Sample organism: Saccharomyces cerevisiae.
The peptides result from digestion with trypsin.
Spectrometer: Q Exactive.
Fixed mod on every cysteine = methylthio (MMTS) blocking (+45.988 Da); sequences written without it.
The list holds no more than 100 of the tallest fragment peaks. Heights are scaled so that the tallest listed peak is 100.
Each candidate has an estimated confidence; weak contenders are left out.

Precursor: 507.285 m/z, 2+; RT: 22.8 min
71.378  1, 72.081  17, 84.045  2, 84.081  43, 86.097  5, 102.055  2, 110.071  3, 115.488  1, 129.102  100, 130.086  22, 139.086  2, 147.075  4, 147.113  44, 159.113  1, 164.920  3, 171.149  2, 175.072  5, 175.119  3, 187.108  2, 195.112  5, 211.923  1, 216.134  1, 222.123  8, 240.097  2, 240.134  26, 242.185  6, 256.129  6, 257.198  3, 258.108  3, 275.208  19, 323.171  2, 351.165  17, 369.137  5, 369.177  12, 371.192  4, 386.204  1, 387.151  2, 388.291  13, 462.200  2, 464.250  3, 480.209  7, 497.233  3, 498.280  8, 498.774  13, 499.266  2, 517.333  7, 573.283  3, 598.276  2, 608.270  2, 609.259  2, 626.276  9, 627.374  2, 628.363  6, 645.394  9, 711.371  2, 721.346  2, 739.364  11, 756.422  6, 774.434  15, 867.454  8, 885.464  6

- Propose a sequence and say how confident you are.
  (pyro)-QKEQELKK
How sure: 0.99

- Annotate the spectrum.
  129.102 [y1-H2O], 147.113 [y1], 84.081 [K-NH3 immonium], 240.134 [b2], 130.086 [y1-NH3], 275.208 [y2], 351.165 [b3-H2O], 774.434 [y6], 498.774 [parent-NH3++], 388.291 [y3], 369.177 [b3], 739.364 [b6], 645.394 [y5], 626.276 [b5], 867.454 [b7], 222.123 [b2-H2O], 498.280 [parent-H2O++], 517.333 [y4], 480.209 [b4-NH3], 628.363 [y5-NH3], 242.185 [LK internal], 756.422 [y6-H2O], 86.097 [L/I immonium], 369.137 [EQE-H2O internal], 371.192 [QEL internal], 497.233 [b4], 257.198 [y2-H2O], 258.108 [EQ internal], 711.371 [a6], 240.097 [EQ-H2O internal], 608.270 [b5-H2O], 387.151 [EQE internal], 102.055 [E immonium], 84.045 [a1], 721.346 [b6-H2O], 627.374 [y5-H2O], 386.204 [KEQ internal]